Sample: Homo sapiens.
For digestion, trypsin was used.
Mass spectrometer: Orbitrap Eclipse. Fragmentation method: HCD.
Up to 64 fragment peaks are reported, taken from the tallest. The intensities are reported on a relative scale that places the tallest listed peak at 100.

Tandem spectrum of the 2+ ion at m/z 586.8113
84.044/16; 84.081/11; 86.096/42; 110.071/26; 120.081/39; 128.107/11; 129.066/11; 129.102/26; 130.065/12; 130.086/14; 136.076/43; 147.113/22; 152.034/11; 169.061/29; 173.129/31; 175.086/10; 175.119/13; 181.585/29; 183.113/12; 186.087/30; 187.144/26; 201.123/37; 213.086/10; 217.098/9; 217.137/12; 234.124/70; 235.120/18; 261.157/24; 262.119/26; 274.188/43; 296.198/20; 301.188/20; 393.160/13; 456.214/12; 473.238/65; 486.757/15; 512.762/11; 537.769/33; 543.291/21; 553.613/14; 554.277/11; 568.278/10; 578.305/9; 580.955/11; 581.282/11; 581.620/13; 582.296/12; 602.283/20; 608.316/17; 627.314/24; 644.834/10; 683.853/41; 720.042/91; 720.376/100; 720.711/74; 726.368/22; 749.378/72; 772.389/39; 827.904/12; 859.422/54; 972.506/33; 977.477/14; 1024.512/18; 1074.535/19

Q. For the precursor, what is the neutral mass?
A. 1171.608 Da [(m/z − 1.00728) × 2].

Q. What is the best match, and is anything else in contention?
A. VTISGLEPDNK
Probability: 0.99

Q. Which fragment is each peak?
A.
ion	m/z
y_4	473.238
y_8	859.422
imm(L/I)	86.096
y_7	772.389
b_2	201.123
y_9	972.506
a_2	173.129
y_1-H2O	129.102
y_2	261.157
y_1	147.113
y_5	602.283
b_3-H2O	296.198
imm(E-H2O)	84.044
y_9++	486.757
y_1-NH3	130.086
y_4-NH3	456.214
b_2-H2O	183.113
imm(K-NH3)	84.081
prec-NH3++	578.305